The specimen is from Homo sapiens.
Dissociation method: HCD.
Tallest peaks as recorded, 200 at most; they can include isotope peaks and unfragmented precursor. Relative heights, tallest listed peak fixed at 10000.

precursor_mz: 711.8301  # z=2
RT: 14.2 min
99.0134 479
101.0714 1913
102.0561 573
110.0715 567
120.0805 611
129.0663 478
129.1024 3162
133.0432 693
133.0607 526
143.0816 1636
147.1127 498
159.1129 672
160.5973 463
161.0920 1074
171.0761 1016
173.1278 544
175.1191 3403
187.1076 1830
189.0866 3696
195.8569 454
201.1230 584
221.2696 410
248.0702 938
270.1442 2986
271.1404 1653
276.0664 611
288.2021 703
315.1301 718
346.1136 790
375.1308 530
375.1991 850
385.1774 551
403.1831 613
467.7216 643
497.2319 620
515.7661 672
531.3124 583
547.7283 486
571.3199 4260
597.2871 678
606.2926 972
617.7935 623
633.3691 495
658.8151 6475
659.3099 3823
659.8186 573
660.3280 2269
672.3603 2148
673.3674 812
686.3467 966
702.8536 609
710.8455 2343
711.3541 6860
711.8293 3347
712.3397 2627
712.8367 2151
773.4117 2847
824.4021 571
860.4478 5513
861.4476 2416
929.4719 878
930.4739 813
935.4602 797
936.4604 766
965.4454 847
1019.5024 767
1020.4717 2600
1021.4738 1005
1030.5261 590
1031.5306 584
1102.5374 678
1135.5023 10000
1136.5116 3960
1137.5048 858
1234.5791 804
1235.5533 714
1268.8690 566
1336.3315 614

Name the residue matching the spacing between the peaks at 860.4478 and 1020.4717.
Observed difference: 160.0239. Matching residue: cysteine (C) with carbamidomethylation. Residue mass: 160.0306.

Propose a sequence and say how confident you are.
STVN(+0.98)C(+57.02)STTPVAER (prob. 0.99)

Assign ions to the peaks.
ion	m/z
imm E	102.06
imm C(cam)	133.04
a2	161.09
b2-H2O	171.08
internal-TV-CO	173.13
y1	175.12
b2	189.09
internal-TV	201.12
internal-C(+57.02)S	248.07
b3-H2O	270.14
internal-N(+0.98)C(+57.02)	276.07
internal-VN(+0.98)C(+57.02)	375.13
y3	375.20
b4-H2O	385.18
b4	403.18
y5	571.32
y11²⁺	617.79
y6	672.36
y6 iso1	673.37
precursor²⁺	711.83
y7	773.41
y8	860.45
y8 iso1	861.45
y9	1020.47
y9 iso1	1021.47
y10	1135.50
y10 iso1	1136.51
y11	1234.58

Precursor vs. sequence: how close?
Error in ppm: 0.0 (calculated m/z 711.8301).